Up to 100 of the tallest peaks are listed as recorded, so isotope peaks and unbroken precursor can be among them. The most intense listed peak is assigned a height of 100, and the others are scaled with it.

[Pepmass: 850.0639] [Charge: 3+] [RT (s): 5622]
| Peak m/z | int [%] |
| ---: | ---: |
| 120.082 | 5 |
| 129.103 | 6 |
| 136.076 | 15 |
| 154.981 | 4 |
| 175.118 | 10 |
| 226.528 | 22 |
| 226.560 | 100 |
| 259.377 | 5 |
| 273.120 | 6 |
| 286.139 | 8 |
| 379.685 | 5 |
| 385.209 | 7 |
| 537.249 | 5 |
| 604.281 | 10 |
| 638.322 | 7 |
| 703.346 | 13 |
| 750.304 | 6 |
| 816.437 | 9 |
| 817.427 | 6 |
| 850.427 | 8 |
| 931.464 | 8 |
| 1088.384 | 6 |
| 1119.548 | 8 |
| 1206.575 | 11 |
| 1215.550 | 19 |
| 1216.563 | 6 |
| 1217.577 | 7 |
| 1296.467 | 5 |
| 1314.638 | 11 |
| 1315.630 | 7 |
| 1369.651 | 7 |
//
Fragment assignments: immonium F (120.082), immonium Y (136.076), y1 (175.118), int(ANS) (273.120), y4 (604.281), y5 (703.346), y6 (816.437), y7 (931.464), y9 (1119.548), y10 (1206.575), y11 (1369.651)
Peptide: AANSALFSAVSC[Carbamidomethyl]YSSTDLVNWER
Certainty: good, 90%
Formula: C110H166N30O38S
Theoretical neutral mass: 2547.1700 Da
Measured neutral mass: 2547.170 Da
Residues whose order the peaks leave open: A1-C12, S15-T16, N20-E22

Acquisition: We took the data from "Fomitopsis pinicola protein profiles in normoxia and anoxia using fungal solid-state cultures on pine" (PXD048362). The sample analysed here came from Fomitopsis pinicola. The digest was prepared with trypsin. These spectra were measured on Orbitrap Exploris 480.